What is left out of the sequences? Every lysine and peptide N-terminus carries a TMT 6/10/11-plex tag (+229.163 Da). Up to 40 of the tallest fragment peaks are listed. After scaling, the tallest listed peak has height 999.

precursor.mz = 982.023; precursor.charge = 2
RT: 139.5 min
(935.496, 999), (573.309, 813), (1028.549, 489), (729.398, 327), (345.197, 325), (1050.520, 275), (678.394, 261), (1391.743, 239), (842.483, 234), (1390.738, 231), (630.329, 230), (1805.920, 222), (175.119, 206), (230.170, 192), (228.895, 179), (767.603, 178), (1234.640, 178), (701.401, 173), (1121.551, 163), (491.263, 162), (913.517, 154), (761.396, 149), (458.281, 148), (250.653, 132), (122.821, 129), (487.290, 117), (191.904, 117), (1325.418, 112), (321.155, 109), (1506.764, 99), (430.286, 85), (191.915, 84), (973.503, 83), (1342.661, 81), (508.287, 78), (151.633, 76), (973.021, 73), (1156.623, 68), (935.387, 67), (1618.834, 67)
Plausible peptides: {"DLDGVLAN[Deamidated]GAEGIGLYR": "secure, 99%"}
Mods: deamidation on N8
Molecular formula: C83[13C]4H140N21[15N]O29
Share of listed intensity explained: 79%
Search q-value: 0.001
Organism: Lacticaseibacillus rhamnosus
Precursor neutral mass: 1962.031 Da
Assignments: 175.119 y1; 230.170 whole tag; 321.155 y2-NH3; 345.197 b1; 430.286 a2; 458.281 b2; 491.263 y4-NH3; 508.287 y4; 573.309 b3; 630.329 b4; 678.394 y6; 701.401 a5; 729.398 b5; 842.483 b6; 913.517 b7; 935.496 y9; 973.021 prec-H2O(2+); 973.503 prec-NH3(2+); 1028.549 b8; 1050.520 y10; 1121.551 y11; 1234.640 y12; 1342.661 b12; 1390.738 y14; 1391.743 y14 isotope; 1618.834 y16

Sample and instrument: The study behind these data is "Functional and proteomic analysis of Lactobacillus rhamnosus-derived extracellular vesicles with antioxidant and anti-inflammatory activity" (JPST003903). The sample derives from Lacticaseibacillus rhamnosus. The sample: strain: BS-Pro-8 (KCTC 15876BP); material: bacterial vesicles (extracellular vesicles and cell-derived vesicles, pooled); method: TMT 6-plex, nano-LC C18, Orbitrap Exploris 480; tmt channels: extracellular vesicles and cell-derived vesicles. Protein digestion was performed with trypsin. Fragmentation used: HCD.